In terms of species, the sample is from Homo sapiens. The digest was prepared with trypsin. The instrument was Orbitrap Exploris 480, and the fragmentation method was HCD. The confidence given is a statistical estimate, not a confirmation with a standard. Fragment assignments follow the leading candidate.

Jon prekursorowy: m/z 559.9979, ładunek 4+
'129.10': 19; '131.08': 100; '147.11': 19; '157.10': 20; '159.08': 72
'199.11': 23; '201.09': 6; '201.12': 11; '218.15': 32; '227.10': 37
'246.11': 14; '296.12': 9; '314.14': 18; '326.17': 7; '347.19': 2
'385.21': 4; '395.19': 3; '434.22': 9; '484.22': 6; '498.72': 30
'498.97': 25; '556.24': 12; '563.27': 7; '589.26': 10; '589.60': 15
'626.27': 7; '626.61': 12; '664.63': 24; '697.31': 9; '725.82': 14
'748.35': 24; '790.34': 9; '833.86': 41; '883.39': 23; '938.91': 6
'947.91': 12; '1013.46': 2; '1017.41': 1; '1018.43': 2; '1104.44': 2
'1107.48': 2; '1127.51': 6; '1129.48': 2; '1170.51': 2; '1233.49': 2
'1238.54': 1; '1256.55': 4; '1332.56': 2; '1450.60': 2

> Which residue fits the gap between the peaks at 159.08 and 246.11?
Spacing 87.03 -> serine (S), residue mass 87.03.

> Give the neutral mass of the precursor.
That works out to 2235.962 Da: (m/z − 1.00728) × 4.

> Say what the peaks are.
147.11: y1
218.15: y2
347.19: y3
434.22: y4
563.27: y5
748.35: y7
1013.46: y9
1127.51: y10
1256.55: y11
697.31: y12²⁺
725.82: y13²⁺
484.22: y13³⁺
790.34: y14²⁺
833.86: y15²⁺
556.24: y15³⁺
883.39: y16²⁺
589.26: y16³⁺
947.91: y17²⁺
664.63: y18³⁺
159.08: b2
246.11: b3
129.10: y1-H2O
201.12: y2-NH3
498.72: y9-NH3²⁺
1238.54: y11-H2O
938.91: y17-H2O²⁺
131.08: a2
199.11: int PE-CO
201.09: int EA
227.10: int PE
296.12: int SPE-H2O
314.14: int SPE
326.17: int PEV
589.60: y16³⁺ M+1

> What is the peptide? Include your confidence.
SASPEVSEGHENQHGQESEAK
ID confidence: very high, 99%

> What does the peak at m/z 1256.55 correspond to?
m/z 1256.55 is labelled y11, which refers to the last 11 residues (ENQHGQESEAK), charge 1+.